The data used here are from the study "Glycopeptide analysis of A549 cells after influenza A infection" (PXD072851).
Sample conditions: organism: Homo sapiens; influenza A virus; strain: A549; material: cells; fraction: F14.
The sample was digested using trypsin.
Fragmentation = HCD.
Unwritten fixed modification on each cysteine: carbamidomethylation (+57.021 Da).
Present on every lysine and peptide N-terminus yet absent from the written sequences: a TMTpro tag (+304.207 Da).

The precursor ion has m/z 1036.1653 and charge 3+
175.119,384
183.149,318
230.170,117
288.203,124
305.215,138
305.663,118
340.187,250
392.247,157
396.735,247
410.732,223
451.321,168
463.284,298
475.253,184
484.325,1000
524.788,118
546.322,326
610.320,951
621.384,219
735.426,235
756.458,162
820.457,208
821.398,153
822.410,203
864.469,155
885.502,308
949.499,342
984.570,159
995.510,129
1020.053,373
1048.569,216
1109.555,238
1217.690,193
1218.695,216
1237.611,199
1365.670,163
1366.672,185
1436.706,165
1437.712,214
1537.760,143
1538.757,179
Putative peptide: SAM(+15.99)PIEVMM(+15.99)NETAQQNMENHPVIR, 55%; alternatively SAM(+15.99)PIEVM(+15.99)MNETAQQNMENHPVIR, 45%
The doubt is over which residue is modified.
Fragment ions under the best match:
175.119: y1
288.203: y2
305.215: intact tag
340.187: PIE internal
392.247: b1
463.284: b2
484.325: y4
546.322: b3-CH4SO
610.320: b3
621.384: y5
735.426: y6
756.458: b5-CH4SO
820.457: b5
864.469: y7
885.502: b6-CH4SO
949.499: b6
984.570: b7-CH4SO
995.510: y8
1048.569: b7
1109.555: y9
1237.611: y10
1365.670: y11
1366.672: y11 iso1
1436.706: y12
1437.712: y12 iso1
1537.760: y13
1538.757: y13 iso1